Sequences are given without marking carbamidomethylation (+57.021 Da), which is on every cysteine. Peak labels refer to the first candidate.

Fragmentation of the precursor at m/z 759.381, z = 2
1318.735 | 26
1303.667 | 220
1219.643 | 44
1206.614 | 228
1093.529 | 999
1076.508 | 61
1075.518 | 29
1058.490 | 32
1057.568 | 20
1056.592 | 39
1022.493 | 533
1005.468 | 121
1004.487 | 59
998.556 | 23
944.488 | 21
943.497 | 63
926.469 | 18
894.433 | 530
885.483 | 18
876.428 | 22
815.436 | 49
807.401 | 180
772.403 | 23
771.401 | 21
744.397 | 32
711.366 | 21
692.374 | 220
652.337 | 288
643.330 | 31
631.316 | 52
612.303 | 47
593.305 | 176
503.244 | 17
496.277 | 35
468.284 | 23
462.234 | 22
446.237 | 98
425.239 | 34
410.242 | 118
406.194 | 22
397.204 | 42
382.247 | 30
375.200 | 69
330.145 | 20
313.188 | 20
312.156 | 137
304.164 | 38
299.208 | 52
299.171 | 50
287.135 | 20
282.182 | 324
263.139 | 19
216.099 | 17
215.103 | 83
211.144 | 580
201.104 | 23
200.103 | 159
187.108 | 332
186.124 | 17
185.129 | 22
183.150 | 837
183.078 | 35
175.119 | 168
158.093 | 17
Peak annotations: 175.119 y1, 304.164 y2, 375.200 y3, 446.237 y4, 593.305 y5, 692.374 y6, 807.401 y7, 894.433 y8, 1022.493 y9, 1093.529 y10, 1206.614 y11, 1303.667 y12, 652.337 y12++, 215.103 b2, 312.156 b3, 425.239 b4, 496.277 b5, 711.366 b7, 158.093 y1-NH3, 287.135 y2-NH3, 876.428 y8-H2O, 1004.487 y9-H2O, 1005.468 y9-NH3, 1075.518 y10-H2O, 1076.508 y10-NH3, 643.330 y12-H2O++, 187.108 a2, 468.284 a5, 183.150 internal PL-CO, 185.129 internal LA, 200.103 internal AQ, 211.144 internal PL, 216.099 internal QS, 282.182 internal PLA, 313.188 internal LAQ, 410.242 internal PLAQ, 612.303 internal PLAQSD
Call: DVPLAQSDVFAAER
Conf.: 99%
Mods: none; Chemical formula: C66H104N18O23; Monoisotopic mass: 1516.7522 Da; Intensity explained: 89%; Backbone bonds with an ion: 12 of 13; Residues the ladder does not order: D1-V2

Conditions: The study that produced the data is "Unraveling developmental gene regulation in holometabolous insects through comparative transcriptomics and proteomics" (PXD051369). The analysed material came from Bombyx mori. The sample: material: whole animal; time: egg, freshly laid (white); stage: egg. Protease for the digest: trypsin. These are HCD spectra acquired on Orbitrap Exploris 480.